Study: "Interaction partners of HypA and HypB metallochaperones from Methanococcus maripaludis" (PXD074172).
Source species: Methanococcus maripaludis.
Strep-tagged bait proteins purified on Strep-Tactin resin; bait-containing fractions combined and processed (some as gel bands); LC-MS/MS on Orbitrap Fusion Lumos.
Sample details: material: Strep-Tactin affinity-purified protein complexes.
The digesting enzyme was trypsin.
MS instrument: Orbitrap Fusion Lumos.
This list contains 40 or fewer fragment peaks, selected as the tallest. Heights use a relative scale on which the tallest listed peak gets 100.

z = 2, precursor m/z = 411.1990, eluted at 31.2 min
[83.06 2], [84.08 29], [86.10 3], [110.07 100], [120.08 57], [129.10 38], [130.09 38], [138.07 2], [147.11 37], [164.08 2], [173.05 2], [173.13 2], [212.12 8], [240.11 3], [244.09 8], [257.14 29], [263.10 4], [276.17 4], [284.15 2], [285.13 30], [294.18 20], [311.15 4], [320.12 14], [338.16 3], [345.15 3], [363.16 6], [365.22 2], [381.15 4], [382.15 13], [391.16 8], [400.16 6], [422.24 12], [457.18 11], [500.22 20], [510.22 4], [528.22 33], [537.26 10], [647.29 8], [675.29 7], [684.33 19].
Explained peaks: {"y1": 147.11, "y2": 294.18, "y3": 365.22, "y4": 422.24, "y5": 537.26, "y6": 684.33, "b2": 285.13, "b3": 400.16, "b4": 457.18, "b5": 528.22, "b6": 675.29, "y1-H2O": 129.10, "y1-NH3": 130.09, "y2-H2O": 276.17, "b3-H2O": 382.15, "a2": 257.14, "a5": 500.22, "a6": 647.29, "int(DG)": 173.05, "int(DGA)": 244.09, "int(FD)": 263.10, "int(FDG)": 320.12, "int(FDGA)": 391.16, "immonium K-NH3": 84.08, "immonium H": 110.07, "immonium F": 120.08}
Best candidate: HFDGAFK [high, 99%]
Mods: none | Elemental formula: C39H52N10O10 | Calculated monoisotopic mass: 820.3868 Da | Precursor mass error: -4.1 ppm | Explained intensity: 92% | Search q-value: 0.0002 | Measured neutral mass: 820.383 Da | Residues the ladder does not order: none